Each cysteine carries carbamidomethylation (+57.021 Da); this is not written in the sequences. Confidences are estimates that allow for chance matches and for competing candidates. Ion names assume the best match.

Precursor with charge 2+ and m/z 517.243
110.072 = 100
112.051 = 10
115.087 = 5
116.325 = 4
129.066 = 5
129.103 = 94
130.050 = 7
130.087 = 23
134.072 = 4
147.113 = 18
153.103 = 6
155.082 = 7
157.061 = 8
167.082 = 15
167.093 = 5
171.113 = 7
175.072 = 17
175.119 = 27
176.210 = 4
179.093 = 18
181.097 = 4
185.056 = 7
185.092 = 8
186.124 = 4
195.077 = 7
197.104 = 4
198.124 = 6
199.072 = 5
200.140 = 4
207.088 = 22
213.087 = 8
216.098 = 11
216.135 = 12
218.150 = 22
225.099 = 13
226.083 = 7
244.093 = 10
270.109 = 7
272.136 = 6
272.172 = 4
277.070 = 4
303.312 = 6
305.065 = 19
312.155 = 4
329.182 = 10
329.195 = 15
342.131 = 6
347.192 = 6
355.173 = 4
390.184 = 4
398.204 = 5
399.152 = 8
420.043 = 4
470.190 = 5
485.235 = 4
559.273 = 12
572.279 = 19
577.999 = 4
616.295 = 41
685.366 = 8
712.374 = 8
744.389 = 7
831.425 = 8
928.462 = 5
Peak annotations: {"y1": 147.113, "y2": 218.150, "y3": 347.192, "y5": 559.273, "y6": 616.295, "y7": 744.389, "y8": 831.425, "y1-H2O": 129.103, "y1-NH3": 130.087, "y2-H2O": 200.140, "y3-H2O": 329.182, "b2-H2O": 185.056, "a2": 175.072, "internal-GPD": 270.109, "internal-PDE": 342.131, "internal-KGPD": 398.204, "internal-GPDE": 399.152}
Proposed peptide: DSSKGPDEAK [0.99]
Mods: none | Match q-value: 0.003 | From protein: Heterogeneous nuclear ribonucleoprotein Q (Syncrip, Q7TMK9) | Protein positions: 114-123 | Species: Mus musculus | Precursor neutral mass: 1032.471 Da

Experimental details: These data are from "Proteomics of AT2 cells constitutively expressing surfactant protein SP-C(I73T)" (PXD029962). This one is from Mus musculus. Sample conditions: strain: C57BL/6J; material: isolated lung alveolar type 2 cells; genotype: wild type (WT/CreERT). The peptides come from proteins digested with trypsin. These are HCD spectra acquired on Q Exactive HF.